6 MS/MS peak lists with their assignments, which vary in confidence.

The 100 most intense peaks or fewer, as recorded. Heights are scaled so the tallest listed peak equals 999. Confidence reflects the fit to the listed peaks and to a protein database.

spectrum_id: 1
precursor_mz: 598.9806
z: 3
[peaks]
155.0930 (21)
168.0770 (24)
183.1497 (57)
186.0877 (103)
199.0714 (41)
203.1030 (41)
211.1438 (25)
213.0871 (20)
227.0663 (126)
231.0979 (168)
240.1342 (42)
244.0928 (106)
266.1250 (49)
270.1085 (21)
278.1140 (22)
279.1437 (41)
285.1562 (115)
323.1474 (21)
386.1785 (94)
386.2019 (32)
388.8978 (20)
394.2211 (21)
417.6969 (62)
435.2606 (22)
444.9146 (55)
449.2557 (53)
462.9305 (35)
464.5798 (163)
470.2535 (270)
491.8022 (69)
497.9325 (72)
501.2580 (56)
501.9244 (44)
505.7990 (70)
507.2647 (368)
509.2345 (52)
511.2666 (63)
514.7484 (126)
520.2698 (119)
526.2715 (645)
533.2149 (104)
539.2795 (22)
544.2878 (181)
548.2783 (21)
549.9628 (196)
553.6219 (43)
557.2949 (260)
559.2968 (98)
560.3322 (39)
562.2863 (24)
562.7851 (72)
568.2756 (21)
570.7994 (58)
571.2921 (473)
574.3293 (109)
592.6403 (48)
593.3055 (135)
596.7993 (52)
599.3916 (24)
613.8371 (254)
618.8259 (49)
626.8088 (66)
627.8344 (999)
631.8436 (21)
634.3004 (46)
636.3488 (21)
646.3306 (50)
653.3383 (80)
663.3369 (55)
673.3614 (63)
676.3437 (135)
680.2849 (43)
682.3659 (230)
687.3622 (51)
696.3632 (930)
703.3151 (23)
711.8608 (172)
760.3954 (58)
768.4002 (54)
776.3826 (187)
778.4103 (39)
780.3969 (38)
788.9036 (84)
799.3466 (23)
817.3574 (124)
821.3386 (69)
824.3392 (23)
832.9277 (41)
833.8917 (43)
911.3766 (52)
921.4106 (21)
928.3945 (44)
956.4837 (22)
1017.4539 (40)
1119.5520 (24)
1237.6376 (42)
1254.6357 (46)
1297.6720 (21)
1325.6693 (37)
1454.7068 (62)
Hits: no peptide assigned

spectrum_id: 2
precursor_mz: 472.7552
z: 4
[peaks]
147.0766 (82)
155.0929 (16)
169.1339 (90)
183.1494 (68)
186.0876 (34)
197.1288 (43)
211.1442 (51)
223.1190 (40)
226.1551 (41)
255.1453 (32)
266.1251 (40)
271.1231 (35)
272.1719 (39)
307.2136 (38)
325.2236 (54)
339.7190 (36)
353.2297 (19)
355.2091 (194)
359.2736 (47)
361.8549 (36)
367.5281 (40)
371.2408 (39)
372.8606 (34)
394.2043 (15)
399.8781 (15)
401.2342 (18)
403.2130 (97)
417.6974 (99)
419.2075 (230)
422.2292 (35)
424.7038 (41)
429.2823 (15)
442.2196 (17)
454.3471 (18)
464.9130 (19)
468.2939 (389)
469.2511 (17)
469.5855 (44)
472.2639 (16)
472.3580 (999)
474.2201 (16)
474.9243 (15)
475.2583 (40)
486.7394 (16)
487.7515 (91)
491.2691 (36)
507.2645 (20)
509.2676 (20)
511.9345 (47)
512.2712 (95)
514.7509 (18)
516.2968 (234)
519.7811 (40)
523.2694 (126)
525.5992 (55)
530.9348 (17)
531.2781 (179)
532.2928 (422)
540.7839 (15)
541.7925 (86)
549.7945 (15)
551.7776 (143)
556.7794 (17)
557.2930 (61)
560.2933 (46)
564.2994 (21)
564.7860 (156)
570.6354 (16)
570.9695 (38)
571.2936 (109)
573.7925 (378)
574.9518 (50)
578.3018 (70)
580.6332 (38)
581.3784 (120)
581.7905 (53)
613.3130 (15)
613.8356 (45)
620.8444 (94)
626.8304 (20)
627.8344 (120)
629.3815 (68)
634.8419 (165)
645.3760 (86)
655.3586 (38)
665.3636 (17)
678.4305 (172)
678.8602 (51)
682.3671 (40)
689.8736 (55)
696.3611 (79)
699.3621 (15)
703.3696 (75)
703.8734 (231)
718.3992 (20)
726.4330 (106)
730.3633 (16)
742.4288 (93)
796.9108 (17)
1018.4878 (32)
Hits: no confident match

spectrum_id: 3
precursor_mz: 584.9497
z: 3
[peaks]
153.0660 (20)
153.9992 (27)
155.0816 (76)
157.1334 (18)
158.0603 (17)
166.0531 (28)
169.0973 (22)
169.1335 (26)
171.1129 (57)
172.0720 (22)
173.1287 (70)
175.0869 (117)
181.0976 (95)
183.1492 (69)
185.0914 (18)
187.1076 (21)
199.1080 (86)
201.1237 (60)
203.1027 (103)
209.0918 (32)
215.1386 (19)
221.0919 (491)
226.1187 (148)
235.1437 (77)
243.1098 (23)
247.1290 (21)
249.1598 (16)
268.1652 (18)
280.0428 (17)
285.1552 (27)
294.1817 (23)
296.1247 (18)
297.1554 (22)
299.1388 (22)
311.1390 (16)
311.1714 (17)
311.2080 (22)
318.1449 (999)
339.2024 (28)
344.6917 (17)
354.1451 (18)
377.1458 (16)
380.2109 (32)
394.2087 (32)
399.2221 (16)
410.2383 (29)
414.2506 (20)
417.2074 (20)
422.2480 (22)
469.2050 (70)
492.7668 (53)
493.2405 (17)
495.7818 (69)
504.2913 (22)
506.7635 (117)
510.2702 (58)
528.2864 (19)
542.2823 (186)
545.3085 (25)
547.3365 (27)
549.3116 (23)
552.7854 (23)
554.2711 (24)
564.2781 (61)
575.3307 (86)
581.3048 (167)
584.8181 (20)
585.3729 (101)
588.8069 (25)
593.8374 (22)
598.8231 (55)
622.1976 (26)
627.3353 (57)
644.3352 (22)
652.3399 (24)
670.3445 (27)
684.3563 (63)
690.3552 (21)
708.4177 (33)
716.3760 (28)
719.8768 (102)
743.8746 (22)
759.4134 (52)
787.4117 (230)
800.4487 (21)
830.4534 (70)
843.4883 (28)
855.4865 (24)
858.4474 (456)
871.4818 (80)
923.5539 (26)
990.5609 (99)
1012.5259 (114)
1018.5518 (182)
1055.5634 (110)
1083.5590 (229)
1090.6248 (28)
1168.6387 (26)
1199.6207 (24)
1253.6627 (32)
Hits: no reliable match

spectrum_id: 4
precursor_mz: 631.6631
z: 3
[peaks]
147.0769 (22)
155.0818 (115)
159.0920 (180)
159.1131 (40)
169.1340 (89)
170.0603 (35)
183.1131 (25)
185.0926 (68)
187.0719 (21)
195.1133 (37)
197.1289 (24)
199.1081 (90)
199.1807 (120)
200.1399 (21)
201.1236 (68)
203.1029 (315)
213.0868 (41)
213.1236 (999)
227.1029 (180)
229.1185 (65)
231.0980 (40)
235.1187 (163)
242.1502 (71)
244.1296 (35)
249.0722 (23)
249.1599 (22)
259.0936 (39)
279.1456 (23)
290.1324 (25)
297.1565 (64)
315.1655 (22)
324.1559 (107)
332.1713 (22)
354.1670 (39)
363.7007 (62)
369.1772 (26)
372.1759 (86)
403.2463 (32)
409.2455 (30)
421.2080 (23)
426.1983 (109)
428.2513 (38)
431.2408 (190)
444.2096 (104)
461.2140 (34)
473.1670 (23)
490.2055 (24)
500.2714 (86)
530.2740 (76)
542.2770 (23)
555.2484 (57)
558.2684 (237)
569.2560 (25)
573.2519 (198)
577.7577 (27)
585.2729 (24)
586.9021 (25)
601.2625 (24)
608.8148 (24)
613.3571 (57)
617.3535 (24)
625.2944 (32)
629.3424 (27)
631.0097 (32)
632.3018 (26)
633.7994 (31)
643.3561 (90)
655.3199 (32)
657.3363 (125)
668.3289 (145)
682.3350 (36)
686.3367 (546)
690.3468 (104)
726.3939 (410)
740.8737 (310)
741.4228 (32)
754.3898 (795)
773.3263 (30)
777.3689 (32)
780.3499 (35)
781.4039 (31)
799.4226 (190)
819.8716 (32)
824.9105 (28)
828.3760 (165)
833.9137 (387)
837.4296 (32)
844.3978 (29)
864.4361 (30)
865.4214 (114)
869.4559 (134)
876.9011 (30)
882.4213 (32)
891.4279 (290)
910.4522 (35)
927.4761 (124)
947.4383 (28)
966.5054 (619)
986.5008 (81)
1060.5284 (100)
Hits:
- DAKEEILQPPEPHPVPP 99%
Ion assignments: y2 = 213.1236, y4 = 409.2455, y6 = 643.3561, y8 = 869.4559, y9 = 966.5054, b2 = 187.0719, b3 = 315.1655, b4 = 444.2096, b5 = 573.2519, b6 = 686.3367, b7 = 799.4226, b8 = 927.4761, y2-H2O = 195.1133, y7-H2O = 754.3898, b3-H2O = 297.1565, b4-H2O = 426.1983, b6-H2O = 668.3289, b7-H2O = 781.4039, b8-NH3 = 910.4522, int. PV-CO = 169.1340, int. PV = 197.1289, int. PE-CO = 199.1081, int. AK = 200.1399, int. PE = 227.1029, int. EE-CO = 231.0980, int. PH = 235.1187, int. LQ = 242.1502, int. EE = 259.0936, int. PPE = 324.1559, int. PHP = 332.1713, int. EEI-H2O = 354.1670, int. EEI = 372.1759, int. PPEP = 421.2080, int. PHPV = 431.2408, int. PEPH = 461.2140, int. KEEI = 500.2714, int. PPEPH = 558.2684, int. PPEPHP = 655.3199, int. PEPHPV = 657.3363

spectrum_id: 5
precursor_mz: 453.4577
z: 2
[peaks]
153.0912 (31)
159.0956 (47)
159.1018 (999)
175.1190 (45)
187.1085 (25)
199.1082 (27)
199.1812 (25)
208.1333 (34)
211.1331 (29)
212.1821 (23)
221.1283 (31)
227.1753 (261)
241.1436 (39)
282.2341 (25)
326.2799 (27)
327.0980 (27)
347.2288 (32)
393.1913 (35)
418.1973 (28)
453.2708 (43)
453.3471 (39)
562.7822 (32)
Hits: no reliable match

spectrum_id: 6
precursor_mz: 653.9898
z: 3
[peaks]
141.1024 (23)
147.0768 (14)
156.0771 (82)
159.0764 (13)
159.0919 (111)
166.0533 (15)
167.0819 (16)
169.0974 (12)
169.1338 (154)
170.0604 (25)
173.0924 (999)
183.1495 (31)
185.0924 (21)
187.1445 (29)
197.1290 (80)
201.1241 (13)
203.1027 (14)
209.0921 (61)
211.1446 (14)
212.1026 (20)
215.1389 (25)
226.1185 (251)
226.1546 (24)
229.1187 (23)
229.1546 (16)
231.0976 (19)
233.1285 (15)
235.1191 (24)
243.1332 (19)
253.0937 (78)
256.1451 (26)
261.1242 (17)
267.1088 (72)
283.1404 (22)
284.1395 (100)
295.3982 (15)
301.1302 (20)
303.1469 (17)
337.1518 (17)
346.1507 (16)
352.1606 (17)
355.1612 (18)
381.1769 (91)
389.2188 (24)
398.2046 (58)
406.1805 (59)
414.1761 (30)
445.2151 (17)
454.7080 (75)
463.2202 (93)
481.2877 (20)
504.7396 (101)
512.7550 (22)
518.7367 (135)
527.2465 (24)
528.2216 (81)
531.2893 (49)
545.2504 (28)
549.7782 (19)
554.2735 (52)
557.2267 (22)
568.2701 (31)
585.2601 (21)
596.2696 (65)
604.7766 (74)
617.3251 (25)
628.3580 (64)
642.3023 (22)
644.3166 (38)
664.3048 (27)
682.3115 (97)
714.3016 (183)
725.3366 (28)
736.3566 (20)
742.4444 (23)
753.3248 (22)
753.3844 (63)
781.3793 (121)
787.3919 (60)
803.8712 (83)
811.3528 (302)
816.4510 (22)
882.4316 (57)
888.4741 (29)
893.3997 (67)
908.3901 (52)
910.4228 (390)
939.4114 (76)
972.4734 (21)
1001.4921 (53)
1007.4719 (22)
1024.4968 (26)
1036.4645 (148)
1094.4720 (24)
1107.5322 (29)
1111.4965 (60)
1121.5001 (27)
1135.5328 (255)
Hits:
- ATGQPQPQGATQAPTGAPQGP 55%
Ion assignments: y4 = 398.2046, y11 = 1024.4968, b2 = 173.0924, y3-H2O = 283.1404, y4-NH3 = 381.1769, y11-NH3 = 1007.4719, y13-NH3 = 1135.5328, b3-H2O = 212.1026, int. GAP = 226.1185

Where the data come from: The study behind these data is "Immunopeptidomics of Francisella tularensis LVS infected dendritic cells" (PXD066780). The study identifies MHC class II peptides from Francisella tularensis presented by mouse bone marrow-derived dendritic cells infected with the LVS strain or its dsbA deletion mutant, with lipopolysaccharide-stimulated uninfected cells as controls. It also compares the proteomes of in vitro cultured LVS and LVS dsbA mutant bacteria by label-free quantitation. MHC-II (I-Ab) complexes were immunoprecipitated with Y-3P antibody, acid-eluted and cleaned by SCX and C18 solid-phase extraction. Bacterial pellets were lysed in SDC and digested with Lys-C/trypsin. Nano-LC C18 reversed phase with positive-mode HCD DDA on a Q Exactive. Digestion: none; peptides measured without protease treatment. Recorded on Q Exactive.